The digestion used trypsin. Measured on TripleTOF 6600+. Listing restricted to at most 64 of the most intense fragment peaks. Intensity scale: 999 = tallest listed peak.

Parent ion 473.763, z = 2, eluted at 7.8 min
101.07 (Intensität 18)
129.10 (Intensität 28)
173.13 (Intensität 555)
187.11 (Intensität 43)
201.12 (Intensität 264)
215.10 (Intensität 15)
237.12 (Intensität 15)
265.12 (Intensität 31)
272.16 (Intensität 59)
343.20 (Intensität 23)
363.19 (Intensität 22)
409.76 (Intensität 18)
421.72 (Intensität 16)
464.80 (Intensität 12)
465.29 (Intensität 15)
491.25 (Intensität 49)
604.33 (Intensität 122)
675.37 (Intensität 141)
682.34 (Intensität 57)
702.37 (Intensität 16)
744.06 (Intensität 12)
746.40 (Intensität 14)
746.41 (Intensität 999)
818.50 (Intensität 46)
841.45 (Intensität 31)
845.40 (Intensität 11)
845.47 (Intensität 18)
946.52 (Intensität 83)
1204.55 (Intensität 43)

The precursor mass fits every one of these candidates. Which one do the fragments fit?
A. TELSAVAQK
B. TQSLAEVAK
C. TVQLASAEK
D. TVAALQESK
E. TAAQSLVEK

Answer: D, TVAALQESK. Tally of matched b and y ions: 1 for A, 1 for B, 3 for C, 9 for D and 1 for E.

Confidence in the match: secure, 99%
Ions assigned: 363.19 [y3]; 491.25 [y4]; 604.33 [y5]; 675.37 [y6]; 746.41 [y7]; 845.47 [y8]; 201.12 [b2]; 272.16 [b3]; 343.20 [b4]; 129.10 [y1-H2O]; 237.12 [y4-H2O(2+)]; 173.13 [a2]; 946.52 [prec]; 101.07 [imm Q]